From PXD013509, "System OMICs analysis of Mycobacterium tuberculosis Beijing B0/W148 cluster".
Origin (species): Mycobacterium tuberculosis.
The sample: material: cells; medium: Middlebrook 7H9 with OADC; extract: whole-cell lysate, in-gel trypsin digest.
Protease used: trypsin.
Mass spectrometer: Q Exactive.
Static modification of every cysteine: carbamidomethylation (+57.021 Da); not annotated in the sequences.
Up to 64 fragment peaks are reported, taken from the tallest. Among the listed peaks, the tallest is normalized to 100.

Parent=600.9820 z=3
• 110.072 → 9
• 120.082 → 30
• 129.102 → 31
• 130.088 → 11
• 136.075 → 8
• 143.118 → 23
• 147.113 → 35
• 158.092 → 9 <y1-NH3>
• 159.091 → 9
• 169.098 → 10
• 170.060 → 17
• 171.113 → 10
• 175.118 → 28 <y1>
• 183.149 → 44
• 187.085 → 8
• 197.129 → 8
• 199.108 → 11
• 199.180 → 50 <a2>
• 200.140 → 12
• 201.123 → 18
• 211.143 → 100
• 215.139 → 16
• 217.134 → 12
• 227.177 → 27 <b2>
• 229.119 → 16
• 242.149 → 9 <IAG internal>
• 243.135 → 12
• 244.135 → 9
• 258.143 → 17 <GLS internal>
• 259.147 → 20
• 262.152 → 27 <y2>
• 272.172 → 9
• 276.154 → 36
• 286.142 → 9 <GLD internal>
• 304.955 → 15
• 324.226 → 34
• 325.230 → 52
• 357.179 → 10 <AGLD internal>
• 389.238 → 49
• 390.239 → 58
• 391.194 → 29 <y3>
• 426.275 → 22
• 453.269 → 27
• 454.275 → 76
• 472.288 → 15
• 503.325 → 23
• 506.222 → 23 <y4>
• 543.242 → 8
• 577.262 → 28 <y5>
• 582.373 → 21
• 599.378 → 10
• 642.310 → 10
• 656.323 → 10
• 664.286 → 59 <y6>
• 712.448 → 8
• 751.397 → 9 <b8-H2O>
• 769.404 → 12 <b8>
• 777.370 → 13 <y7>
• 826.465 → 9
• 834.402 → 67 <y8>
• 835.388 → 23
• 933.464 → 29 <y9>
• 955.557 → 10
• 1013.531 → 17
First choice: LIAGLDDAVVGLSADESR
Probability correct: 99%
Formula: C76H129N21O29; Error: -1.3 ppm; Intensity explained: 31%; Bond coverage: 11 of 17; From protein: Trigger factor (tig, P9WG55); Organism: Mycobacterium tuberculosis; Precursor neutral mass: 1799.924 Da; Residues whose order the peaks leave open: A3-A8